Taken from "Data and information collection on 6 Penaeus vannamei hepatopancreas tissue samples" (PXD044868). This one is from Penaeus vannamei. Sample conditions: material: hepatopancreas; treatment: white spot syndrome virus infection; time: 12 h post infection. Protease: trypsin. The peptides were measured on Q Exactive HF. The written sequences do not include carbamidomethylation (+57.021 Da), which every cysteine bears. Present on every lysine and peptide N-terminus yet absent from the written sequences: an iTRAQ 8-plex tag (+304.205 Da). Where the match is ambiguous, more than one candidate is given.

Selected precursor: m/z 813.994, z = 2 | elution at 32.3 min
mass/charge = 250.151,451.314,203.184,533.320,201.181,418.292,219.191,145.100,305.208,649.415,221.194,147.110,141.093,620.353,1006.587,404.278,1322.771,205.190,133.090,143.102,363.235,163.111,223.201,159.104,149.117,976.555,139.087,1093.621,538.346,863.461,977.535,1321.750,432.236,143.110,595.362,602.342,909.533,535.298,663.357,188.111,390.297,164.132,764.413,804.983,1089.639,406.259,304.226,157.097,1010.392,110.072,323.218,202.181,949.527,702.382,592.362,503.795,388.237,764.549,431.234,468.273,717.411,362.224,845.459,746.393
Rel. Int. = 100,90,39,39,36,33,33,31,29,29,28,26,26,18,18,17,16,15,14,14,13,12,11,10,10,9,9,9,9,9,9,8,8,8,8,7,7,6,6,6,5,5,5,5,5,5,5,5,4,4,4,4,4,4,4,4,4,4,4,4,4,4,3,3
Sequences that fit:
1) TEQTVILSK, 99%
Monoisotopic mass: 1625.9813 Da
Share of listed intensity explained: 15%
Backbone bonds with an ion: 6 of 8
Measured neutral mass: 1625.973 Da
Specificity: one end was not made by the enzyme
Order not fixed by the main ion series: T4-I6
Peak assignments: 406.259 (b1); 451.314 (y1); 535.298 (b2); 538.346 (y2); 663.357 (b3); 746.393 (b4-H2O); 804.983 (precursor-H2O²⁺); 845.459 (b5-H2O); 976.555 (b6); 1089.639 (b7)